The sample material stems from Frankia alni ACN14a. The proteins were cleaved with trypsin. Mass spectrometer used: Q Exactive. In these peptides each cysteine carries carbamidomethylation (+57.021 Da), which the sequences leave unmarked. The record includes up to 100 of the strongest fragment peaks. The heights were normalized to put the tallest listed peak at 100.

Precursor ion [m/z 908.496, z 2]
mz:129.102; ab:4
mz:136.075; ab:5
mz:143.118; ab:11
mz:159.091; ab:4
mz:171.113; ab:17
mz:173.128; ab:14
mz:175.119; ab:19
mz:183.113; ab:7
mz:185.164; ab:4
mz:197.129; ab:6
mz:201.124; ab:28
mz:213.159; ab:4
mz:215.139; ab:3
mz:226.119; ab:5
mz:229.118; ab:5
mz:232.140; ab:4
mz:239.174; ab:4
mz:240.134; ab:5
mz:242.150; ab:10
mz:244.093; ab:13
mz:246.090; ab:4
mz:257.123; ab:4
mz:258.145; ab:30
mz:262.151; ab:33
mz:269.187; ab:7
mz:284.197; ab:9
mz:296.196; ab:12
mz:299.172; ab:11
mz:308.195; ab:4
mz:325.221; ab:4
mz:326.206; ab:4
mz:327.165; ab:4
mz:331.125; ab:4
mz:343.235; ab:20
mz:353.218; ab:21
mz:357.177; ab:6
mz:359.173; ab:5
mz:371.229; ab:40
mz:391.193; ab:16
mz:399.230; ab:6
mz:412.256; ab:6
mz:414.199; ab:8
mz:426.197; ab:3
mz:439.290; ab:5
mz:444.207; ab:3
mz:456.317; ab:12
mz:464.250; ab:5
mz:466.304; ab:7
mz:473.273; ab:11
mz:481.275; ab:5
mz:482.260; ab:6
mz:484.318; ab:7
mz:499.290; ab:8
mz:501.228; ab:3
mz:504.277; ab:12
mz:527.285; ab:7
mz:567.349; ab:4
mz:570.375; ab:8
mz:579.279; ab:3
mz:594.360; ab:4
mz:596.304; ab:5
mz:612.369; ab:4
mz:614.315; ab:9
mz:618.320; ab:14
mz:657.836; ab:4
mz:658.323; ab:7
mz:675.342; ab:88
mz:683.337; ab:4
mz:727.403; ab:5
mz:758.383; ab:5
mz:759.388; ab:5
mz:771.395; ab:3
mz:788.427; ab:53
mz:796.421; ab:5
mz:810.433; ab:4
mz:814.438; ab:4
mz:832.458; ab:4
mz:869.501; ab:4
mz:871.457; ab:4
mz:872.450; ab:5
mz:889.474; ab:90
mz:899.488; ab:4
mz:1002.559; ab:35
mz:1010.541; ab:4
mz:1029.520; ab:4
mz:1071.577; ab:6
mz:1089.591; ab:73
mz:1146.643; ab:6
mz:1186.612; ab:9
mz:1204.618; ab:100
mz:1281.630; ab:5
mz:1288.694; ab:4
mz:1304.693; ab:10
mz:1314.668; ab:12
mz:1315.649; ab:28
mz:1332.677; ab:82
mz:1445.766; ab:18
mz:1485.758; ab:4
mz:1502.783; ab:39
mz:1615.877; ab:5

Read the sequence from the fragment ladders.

For precursor m/z 908.496 and charge 2+: neutral mass 1814.977 Da.

y-ion ladder, read starting at the C-terminus, from H2O plus a proton (19.018):
y1 175.119: +156.101 = R
y2 262.151: +87.032 = S
y3 391.193: +129.042 = E
y4 504.277: +113.084 = L/I
y5 618.320: +114.043 = N
y6 675.342: +57.022 = G
y7 788.427: +113.085 = L/I
y8 889.474: +101.047 = T
y9 1002.559: +113.085 = L/I
y10 1089.591: +87.032 = S
y11 1204.618: +115.027 = D
y12 1332.677: +128.059 = Q
y13 1445.766: +113.089 = L/I
y14 1502.783: +57.017 = G
y15 1615.877: +113.094 = L/I
From: last y ion; to: whole peptide (MH+); difference: 200.11 = possibly L/I + S, or T + V

b fragments, read from the N-terminus, starting with one proton (1.007):
b2 201.124: +200.117 = possibly L/I + S, or T + V
b4 371.229: +170.105 = possibly A + V, or G + L/I
b5 484.318: +113.089 = L/I
b6 612.369: +128.051 = Q
b7 727.403: +115.034 = D
b8 814.438: +87.035 = S

What the steps support is (200.117 Da)LGLQDSLTLGNLESR; they leave the rest open. Mass does not tell L from I, so L stands for either.

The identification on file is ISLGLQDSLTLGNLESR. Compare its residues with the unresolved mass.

IS accounts for the 200.117 gap (calc. 200.116).
Calculated mass 1814.974 Da; observed 1814.977 Da.

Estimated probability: 0.99
Identified fragments: y1 (175.119); y2 (262.151); y3 (391.193); y4 (504.277); y5 (618.320); y6 (675.342); y7 (788.427); y8 (889.474); y9 (1002.559); y10 (1089.591); y11 (1204.618); y12 (1332.677); y13 (1445.766); y14 (1502.783); y15 (1615.877); b2 (201.124); b4 (371.229); b5 (484.318); b6 (612.369); b7 (727.403); b8 (814.438); y6-NH3 (658.323); y7-NH3 (771.395); y8-H2O (871.457); y8-NH3 (872.450); y10-H2O (1071.577); y11-H2O (1186.612); y12-H2O (1314.668); y12-NH3 (1315.649); y12-H2O²⁺ (657.836); y14-NH3 (1485.758); b2-H2O (183.113); b3-H2O (296.196); b4-H2O (353.218); b5-H2O (466.304); b6-H2O (594.360); b8-H2O (796.421); a2 (173.128); a4 (343.235); a5 (456.317); precursor-H2O²⁺ (899.488); internal LG-CO (143.118); internal LG (171.113); internal LT-H2O (197.129); internal LT (215.139); internal SLG-H2O (240.134); internal LQ (242.150); internal QD (244.093); internal SLG (258.145); internal LGL (284.197); internal GLQ (299.172); internal QDS (331.125); internal LQD (357.177); internal LGLQ (412.256); internal GLQD (414.199); internal LQDS (444.207)